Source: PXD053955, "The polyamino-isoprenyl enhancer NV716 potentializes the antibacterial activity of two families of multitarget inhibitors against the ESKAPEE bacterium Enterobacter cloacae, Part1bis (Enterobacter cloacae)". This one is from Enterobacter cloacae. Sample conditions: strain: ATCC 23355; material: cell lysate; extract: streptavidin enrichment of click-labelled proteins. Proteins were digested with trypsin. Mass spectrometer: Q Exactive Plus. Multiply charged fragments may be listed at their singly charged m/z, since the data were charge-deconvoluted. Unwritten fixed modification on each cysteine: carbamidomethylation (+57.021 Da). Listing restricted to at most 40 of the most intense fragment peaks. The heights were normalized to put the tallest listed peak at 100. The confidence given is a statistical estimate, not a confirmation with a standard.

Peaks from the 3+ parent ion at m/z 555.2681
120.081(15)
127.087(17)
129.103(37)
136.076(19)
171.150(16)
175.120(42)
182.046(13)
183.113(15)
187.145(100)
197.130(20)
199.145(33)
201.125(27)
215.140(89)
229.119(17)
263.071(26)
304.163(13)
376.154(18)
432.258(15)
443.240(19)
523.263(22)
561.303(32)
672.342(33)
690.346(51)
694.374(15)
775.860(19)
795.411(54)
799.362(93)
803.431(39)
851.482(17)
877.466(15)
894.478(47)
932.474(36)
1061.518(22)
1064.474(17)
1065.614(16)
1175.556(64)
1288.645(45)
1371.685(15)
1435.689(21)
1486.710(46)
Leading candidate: LDM[+15.9949]LNEELEEKER
How sure: confident
Formula: C68H114N18O28S
Theoretical neutral mass: 1662.7771 Da
Mass error: +3.2 ppm
Intensity explained: 41%
Backbone bonds with an ion: 12 of 12
Protein match: Chaperone protein ClpB (clpB, A0A7H8UE04)
Residues whose order the peaks leave open: none
Peak identities:
ion	m/z
y9	1175.556
y5	690.346
y12-CH4SO	1486.710
y10	1288.645
y1	175.120
y6	803.431
y7	932.474
y4	561.303
a2	201.125
y8	1061.518
y11	1435.689
y12 2+	775.860
b3	376.154
b2	229.119
y11-CH4SO	1371.685
y3	432.258
y2	304.163